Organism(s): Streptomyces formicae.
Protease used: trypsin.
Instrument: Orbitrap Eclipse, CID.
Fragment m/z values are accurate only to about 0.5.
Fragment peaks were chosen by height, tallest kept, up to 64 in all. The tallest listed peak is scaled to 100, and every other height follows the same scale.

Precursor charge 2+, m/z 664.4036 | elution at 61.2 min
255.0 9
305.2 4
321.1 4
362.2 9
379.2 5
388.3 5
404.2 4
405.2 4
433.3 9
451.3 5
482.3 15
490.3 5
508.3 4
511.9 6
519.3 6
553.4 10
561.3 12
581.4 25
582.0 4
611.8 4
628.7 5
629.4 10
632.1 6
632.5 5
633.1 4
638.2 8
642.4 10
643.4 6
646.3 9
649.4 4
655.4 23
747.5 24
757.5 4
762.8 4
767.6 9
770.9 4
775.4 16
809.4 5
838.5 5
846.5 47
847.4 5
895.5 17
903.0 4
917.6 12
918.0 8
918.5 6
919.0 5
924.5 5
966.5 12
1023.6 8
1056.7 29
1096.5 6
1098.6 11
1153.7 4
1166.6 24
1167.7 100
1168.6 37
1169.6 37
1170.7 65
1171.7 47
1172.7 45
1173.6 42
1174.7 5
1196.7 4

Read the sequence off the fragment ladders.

The precursor at m/z 664.4036 with charge 2+ has a neutral mass of 1326.793 Da.

y-ion series, C-terminus onward, starting at 19.018 (water plus a proton):
y? 482.3: +463.3 = an unassigned stretch
y? 553.4: +71.1 = A
y? 767.6: +214.2 = a gap that could be D + V, or L/I + T
y? 838.5: +70.9 = A
y? 895.5: +57.0 = G
y? 966.5: +71.0 = A
Remaining mass between the last y ion and MH+: 361.3 = G with the terminal +304.21

From a start of one proton (1.007), the b ions read from the N-terminal end:
b1 362.2: +361.2 = G with the terminal +304.21
b2 433.3: +71.1 = A
b3 490.3: +57.0 = G
b4 561.3: +71.0 = A
b6 775.4: +214.1 = a gap that could be D + V, or L/I + T
b7 846.5: +71.1 = A
b9 1056.7: +210.2 = a gap that could be L/I + P
b10 1153.7: +97.0 = P
From the last b ion up to MH+ less water: 156.1 = R

Sequence with mass gaps: [+304.2071]-GAGA[214.1 Da]A[210.2 Da]PR.

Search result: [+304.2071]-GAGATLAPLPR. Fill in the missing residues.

214.1 = TL (calculated 214.132)
210.2 = PL (calculated 210.137)
Peptide mass: 1326.794 Da (calculated).

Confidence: 0.99
What each peak is:
| m/z | ion |
|---|---|
| 482.3 | y4 |
| 553.4 | y5 |
| 767.6 | y7 |
| 838.5 | y8 |
| 895.5 | y9 |
| 966.5 | y10 |
| 362.2 | b1 |
| 433.3 | b2 |
| 490.3 | b3 |
| 561.3 | b4 |
| 775.4 | b6 |
| 846.5 | b7 |
| 1056.7 | b9 |
| 1153.7 | b10 |
| 255.0 | y2-NH3 |
| 649.4 | y6-NH3 |
| 757.5 | b6-H2O |
| 747.5 | a6 |
| 655.4 | parent-H2O++ |
| 847.4 | b7 isotope |